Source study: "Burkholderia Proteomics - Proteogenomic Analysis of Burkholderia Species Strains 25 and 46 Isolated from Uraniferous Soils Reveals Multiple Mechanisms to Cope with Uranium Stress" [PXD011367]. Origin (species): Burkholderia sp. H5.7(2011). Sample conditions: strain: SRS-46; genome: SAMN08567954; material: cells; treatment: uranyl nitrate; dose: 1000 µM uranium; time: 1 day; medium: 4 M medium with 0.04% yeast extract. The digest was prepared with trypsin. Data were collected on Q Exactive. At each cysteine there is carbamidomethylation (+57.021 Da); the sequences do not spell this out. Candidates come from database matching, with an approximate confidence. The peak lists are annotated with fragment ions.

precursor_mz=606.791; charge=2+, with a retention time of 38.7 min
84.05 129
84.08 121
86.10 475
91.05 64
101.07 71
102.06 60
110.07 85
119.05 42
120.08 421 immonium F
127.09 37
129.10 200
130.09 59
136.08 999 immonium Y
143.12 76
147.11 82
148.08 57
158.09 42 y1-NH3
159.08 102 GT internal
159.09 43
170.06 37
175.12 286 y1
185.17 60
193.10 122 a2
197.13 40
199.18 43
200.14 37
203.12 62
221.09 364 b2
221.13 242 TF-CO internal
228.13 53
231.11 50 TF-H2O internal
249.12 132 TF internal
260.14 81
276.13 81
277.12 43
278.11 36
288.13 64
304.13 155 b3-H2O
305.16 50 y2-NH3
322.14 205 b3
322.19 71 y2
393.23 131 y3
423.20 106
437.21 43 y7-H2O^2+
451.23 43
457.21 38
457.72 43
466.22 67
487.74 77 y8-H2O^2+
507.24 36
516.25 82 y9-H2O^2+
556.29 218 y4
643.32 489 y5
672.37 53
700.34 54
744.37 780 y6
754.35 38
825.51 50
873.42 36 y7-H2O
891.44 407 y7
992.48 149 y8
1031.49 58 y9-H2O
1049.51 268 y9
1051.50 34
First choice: YGTFTSYAFR (0.99)
PTMs: none | Formula: C58H77N13O16 | Calculated monoisotopic mass: 1211.5611 Da | Explained intensity: 68% | Bond coverage: 9 of 9 | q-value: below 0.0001 | Order taken from the database: none